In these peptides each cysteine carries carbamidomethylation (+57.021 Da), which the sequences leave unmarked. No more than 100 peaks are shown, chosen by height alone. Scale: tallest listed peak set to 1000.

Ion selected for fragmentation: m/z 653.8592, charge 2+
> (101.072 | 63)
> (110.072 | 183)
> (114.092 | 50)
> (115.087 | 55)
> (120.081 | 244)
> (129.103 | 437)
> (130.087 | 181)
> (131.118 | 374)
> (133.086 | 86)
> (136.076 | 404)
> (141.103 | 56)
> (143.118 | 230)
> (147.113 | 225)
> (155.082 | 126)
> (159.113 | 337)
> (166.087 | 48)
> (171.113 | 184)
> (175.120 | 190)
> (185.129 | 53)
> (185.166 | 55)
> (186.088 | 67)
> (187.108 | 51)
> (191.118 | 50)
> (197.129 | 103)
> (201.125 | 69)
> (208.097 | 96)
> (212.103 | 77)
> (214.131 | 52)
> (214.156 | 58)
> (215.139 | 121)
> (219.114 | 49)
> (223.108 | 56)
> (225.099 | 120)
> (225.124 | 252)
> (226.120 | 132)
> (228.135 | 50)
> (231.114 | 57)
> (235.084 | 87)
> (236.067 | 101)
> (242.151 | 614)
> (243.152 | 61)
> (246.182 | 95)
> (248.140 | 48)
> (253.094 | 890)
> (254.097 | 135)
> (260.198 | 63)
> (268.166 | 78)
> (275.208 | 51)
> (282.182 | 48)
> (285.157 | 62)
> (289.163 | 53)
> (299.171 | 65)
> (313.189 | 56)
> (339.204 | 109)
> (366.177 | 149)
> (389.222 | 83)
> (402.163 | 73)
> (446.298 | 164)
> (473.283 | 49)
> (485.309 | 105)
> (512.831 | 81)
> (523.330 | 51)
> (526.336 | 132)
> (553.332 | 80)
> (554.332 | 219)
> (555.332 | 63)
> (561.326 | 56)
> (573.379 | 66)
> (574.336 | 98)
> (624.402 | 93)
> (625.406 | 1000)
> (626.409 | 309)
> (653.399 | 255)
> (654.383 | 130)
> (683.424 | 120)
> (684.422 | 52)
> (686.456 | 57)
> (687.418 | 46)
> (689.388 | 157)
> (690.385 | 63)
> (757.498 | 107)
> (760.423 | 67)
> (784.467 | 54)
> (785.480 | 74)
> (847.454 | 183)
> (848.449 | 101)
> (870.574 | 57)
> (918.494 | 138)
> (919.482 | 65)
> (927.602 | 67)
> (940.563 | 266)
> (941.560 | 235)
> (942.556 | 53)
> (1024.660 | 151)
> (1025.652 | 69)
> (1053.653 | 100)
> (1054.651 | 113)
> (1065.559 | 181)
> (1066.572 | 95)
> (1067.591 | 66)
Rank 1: IQFASAGADSLVK (prob. 90%)
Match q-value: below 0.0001
Peaks accounted for: immonium Q = 101.072 | immonium F = 120.081 | y1-H2O = 129.103 | y1-NH3 = 130.087 | y1 = 147.113 | a2 = 214.156 | b2-NH3 = 225.124 | b2 = 242.151 | b2+i = 243.152 | y2 = 246.182 | b3 = 389.222 | y4 = 446.298 | y5 = 561.326 | y7 = 689.388 | y7+i = 690.385 | y8 = 760.423 | y9 = 847.454 | y10 = 918.494 | y11 = 1065.559

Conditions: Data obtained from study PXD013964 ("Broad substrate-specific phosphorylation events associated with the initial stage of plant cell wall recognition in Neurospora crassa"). Species of origin: Neurospora crassa. Experimental condition: strain: FGSC 2489; genotype: wild type; medium: Vogel's salts, pre-grown on 2% sucrose; treatment: cellobiose; dose: 0.5%; time: 2 minute. The proteins underwent trypsin digestion. Recorded on Q Exactive.